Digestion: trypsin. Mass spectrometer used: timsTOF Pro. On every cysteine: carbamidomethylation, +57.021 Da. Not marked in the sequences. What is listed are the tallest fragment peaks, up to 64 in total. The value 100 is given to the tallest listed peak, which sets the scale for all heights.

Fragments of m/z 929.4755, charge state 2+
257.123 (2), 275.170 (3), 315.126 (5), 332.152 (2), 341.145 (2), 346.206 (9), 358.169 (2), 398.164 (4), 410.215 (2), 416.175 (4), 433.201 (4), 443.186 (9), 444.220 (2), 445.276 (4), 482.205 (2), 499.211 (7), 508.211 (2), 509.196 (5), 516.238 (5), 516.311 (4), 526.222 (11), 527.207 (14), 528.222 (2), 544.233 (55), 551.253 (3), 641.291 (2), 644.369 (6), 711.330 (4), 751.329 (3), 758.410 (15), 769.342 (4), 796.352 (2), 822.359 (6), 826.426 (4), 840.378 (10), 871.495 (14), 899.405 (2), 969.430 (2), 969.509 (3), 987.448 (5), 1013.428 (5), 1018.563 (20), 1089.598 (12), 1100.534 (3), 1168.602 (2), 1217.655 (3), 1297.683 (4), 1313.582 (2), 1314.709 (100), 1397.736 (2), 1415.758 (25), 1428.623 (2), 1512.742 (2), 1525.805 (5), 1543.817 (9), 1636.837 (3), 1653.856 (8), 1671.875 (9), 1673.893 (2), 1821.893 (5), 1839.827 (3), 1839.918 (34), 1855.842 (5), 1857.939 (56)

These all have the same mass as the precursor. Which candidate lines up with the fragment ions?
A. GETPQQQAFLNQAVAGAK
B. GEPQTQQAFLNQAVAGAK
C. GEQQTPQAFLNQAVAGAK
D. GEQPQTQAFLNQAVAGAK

Answer: C
Looking at matched b and y ions, we get 17 for A, 17 for B, 23 for C and 19 for D.

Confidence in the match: near certain, 99%
Assignments: 275.17 -> y3, 346.21 -> y4, 445.28 -> y5, 516.31 -> y6, 644.37 -> y7, 758.41 -> y8, 871.50 -> y9, 1018.56 -> y10, 1089.60 -> y11, 1217.66 -> y12, 1314.71 -> y13, 1415.76 -> y14, 1543.82 -> y15, 1671.88 -> y16, 315.13 -> b3, 443.19 -> b4, 544.23 -> b5, 641.29 -> b6, 769.34 -> b7, 840.38 -> b8, 987.45 -> b9, 1100.53 -> b10, 1512.74 -> b14, 1297.68 -> y13-NH3, 1397.74 -> y14-H2O, 1525.81 -> y15-H2O, 1653.86 -> y16-H2O, 526.22 -> b5-H2O, 527.21 -> b5-NH3, 751.33 -> b7-H2O, 969.43 -> b9-H2O, 516.24 -> a5, 1857.94 -> parent, 257.12 -> int. QQ, 358.17 -> int. QQT, 444.22 -> int. PQAF